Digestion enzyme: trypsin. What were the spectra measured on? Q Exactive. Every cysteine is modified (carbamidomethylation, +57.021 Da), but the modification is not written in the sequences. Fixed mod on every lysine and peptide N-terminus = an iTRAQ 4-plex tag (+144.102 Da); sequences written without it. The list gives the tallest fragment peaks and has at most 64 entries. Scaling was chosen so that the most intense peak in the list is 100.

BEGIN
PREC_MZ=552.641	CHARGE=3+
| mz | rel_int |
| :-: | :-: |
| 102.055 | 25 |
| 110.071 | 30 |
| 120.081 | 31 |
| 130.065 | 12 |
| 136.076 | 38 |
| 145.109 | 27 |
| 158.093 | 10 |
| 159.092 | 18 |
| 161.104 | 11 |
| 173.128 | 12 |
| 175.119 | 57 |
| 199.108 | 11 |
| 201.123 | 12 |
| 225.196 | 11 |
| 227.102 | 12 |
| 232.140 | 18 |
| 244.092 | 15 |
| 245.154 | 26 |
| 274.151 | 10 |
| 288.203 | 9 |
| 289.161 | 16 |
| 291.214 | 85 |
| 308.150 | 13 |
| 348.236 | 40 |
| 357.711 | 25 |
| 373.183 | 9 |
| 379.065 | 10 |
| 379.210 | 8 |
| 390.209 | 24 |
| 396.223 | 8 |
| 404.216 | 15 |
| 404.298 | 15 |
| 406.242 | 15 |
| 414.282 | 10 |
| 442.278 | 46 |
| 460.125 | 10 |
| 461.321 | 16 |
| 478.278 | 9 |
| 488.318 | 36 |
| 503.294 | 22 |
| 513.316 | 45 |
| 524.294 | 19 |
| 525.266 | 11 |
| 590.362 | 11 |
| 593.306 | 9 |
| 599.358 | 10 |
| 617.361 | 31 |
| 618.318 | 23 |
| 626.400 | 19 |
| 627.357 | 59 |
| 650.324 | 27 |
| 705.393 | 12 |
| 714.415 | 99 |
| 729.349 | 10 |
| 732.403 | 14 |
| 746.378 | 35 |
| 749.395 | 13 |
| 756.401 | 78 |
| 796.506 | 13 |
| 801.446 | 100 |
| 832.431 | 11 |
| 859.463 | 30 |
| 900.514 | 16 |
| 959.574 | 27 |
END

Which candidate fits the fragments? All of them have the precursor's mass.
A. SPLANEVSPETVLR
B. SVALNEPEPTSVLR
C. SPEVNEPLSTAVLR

A. Matched fragment ions of the b and y series: 13 for A, 4 for B and 3 for C.

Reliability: near certain, 99%
Marked peaks:
- immonium E, 102.055
- cleaved tag, 145.109
- y1-NH3, 158.093
- TV-CO internal, 173.128
- y1, 175.119
- PE-CO internal, 199.108
- TV internal, 201.123
- PE internal, 227.102
- b1, 232.140
- NE internal, 244.092
- y2, 288.203
- y6²⁺, 357.711
- PLAN internal, 396.223
- a3, 414.282
- b3, 442.278
- y4, 488.318
- b4, 513.316
- PLANE internal, 525.266
- y5, 617.361
- b5, 627.357
- y6, 714.415
- b6, 756.401
- y7, 801.446
- y8, 900.514